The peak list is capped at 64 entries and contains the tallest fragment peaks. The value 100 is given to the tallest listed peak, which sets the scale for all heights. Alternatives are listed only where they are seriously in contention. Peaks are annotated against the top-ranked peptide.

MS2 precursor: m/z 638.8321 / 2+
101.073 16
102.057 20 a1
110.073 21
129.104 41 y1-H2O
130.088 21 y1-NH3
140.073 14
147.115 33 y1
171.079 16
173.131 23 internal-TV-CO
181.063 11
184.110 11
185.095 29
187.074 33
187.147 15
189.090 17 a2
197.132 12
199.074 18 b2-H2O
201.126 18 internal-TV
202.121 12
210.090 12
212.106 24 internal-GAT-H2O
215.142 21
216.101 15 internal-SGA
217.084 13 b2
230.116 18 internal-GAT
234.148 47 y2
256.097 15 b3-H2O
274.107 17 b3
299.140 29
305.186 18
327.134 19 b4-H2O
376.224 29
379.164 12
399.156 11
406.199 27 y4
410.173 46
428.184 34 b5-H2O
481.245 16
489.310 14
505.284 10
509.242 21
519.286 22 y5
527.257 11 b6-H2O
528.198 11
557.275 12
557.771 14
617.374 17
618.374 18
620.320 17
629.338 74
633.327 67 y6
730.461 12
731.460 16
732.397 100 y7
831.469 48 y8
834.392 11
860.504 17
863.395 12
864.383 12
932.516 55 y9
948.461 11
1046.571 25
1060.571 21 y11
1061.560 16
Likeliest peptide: ESGATVVNLGDSK - high
Chemical formula: C52H89N15O22; Monoisotopic mass: 1275.6307 Da; Mass error: +14.9 ppm; Matched intensity: 51%; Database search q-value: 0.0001; Observed mass: 1275.650 Da; Order not fixed by the main ion series: E1-S2, G10-D11

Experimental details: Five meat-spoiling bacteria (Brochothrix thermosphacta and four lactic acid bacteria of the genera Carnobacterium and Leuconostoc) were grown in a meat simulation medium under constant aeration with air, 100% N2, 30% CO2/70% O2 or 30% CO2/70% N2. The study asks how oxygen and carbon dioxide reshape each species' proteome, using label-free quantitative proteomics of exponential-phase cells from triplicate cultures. Recorded for this sample: material: bacterial cells; medium: meat simulation medium; time: exponential growth phase. The digestion used trypsin. The spectra come from Q Exactive HF-X, and fragmentation was by HCD.